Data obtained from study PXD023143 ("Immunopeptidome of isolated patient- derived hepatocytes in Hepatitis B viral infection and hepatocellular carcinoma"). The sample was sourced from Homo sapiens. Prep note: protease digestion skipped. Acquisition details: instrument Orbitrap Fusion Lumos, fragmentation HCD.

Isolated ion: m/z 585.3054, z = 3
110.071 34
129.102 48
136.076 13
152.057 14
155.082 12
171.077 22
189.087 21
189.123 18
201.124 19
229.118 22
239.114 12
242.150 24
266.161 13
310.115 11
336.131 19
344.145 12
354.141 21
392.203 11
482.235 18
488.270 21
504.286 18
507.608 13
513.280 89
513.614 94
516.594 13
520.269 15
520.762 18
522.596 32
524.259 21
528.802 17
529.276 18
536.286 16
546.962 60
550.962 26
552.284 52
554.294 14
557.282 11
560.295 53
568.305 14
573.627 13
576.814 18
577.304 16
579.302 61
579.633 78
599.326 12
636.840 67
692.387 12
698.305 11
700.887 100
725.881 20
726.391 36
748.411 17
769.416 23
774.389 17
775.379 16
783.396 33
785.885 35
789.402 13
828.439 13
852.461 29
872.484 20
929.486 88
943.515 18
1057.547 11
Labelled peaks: 110.071 -> Imm-H, 189.087 -> a2, 189.123 -> y2, 336.131 -> b3-H2O, 354.141 -> b3, 482.235 -> b4, 513.280 -> y13+++, 513.614 -> y13+++ M+1, 528.802 -> y9++, 546.962 -> y14+++, 579.302 -> parent-H2O+++, 579.633 -> parent-NH3+++, 636.840 -> y11++, 698.305 -> b6, 700.887 -> y12++, 725.881 -> b12++, 769.416 -> y13++, 774.389 -> b13-H2O++, 783.396 -> b13++, 943.515 -> y8
Assignment: DTHKSEIAHRFKDLG - 99%
Mods: none | Theoretical neutral mass: 1752.8907 Da | Precursor error: +2.1 ppm | Explained intensity: 47% | Bond coverage: 8 of 14 | Protein: Albumin (ALB, P02769) | Protein's organism: Bos taurus | Order not shown by the fragments: S5-E6, A8-K12, L14-G15